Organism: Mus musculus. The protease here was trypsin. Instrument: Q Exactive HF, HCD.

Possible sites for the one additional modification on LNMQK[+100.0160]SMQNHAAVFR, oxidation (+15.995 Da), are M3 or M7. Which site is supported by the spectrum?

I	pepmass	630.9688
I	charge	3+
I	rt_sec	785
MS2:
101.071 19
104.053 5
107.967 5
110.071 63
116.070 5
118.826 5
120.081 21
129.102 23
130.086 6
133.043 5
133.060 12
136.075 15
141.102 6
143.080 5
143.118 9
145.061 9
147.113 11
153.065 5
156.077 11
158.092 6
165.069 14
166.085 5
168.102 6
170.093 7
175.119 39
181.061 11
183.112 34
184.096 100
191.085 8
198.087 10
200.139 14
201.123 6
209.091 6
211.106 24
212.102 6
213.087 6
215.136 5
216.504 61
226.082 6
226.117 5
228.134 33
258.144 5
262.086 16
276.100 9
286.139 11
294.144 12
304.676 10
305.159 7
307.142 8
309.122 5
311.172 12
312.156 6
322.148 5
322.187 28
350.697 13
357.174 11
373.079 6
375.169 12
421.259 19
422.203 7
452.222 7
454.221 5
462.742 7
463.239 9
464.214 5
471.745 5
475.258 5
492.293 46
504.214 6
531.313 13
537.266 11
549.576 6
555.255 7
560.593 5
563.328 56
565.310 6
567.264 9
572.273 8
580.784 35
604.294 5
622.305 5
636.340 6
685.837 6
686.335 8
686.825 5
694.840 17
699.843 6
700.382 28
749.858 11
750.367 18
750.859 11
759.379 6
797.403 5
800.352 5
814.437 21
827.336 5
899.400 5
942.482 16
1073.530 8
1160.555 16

The site is M3, that is, LNM[+15.9949]QK[+100.0160]SMQNHAAVFR. The ions y(10)^2+ at 580.784, y(11)^2+ at 694.840 and y(10) at 1160.555 fit M3 and not M7.

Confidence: high, 99%
Labelled peaks:
101.071  immonium Q
104.053  immonium M
110.071  immonium H
120.081  immonium F
143.080  internal AA
158.092  y(1)-NH3
175.119  y(1)
200.139  a(2)
211.106  b(2)-NH3
228.134  b(2)
262.086  internal NM[+15.9949]
276.100  internal M[+15.9949]Q
305.159  y(2)-NH3
311.172  b(3)-CH4SO
322.187  y(2)
350.697  y(6)^2+
357.174  internal QK[+100.0160]
375.169  b(3)
421.259  y(3)
463.239  y(8)-NH3^2+
471.745  y(8)^2+
492.293  y(4)
504.214  internal M[+15.9949]QK[+100.0160]
537.266  y(9)^2+
563.328  y(5)
572.273  y(10)-NH3^2+
580.784  y(10)^2+
685.837  y(11)-H2O^2+
686.335  y(11)-NH3^2+
694.840  y(11)^2+
700.382  y(6)
749.858  y(12)-H2O^2+
797.403  y(7)-NH3
800.352  b(6)-H2O
814.437  y(7)
942.482  y(8)
1073.530  y(9)
1160.555  y(10)